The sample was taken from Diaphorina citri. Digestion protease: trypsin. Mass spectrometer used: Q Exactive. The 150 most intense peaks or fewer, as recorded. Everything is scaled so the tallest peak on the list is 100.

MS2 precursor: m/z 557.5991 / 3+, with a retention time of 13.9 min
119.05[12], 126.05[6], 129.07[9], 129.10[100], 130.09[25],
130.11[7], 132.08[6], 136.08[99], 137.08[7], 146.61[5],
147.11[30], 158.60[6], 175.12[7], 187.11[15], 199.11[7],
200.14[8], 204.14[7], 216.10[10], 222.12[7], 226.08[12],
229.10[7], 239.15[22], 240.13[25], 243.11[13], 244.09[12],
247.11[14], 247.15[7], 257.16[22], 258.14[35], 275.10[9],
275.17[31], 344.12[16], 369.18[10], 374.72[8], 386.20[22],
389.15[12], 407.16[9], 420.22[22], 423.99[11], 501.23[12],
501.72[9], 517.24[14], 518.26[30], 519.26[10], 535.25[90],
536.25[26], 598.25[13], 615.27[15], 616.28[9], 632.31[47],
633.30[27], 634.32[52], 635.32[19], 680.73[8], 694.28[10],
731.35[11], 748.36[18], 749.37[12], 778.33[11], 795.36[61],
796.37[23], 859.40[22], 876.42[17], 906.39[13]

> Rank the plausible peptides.
KQYDVNQYNNEQK, probability 0.99

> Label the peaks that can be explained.
y1-H2O at 129.10 | y1-NH3 at 130.09 | y1-H2O iso1 at 130.11 | imm(Y) at 136.08 | imm(Y) iso1 at 137.08 | y1 at 147.11 | NE-CO internal at 216.10 | NE-H2O internal at 226.08 | NN internal at 229.10 | b2-H2O at 239.15 | b2-NH3 at 240.13 | NQ internal at 243.11 | NE internal at 244.09 | b2 at 257.16 | y2-NH3 at 258.14 | y2 at 275.17 | y3-H2O at 386.20 | QYD internal at 407.16 | b3 at 420.22 | y4-NH3 at 501.23 | b4-H2O at 517.24 | y4 at 518.26 | y4 iso1 at 519.26 | b4 at 535.25 | b4 iso1 at 536.25 | y5-NH3 at 615.27 | y5 at 632.31 | y5 iso1 at 633.30 | b5 at 634.32 | b5 iso1 at 635.32 | b6 at 748.36 | b6 iso1 at 749.37 | y6-NH3 at 778.33 | y6 at 795.36 | y6 iso1 at 796.37 | b7-NH3 at 859.40 | b7 at 876.42 | y7-NH3 at 906.39

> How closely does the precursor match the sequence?
m/z (calc) = 557.5971; error = +3.5 ppm.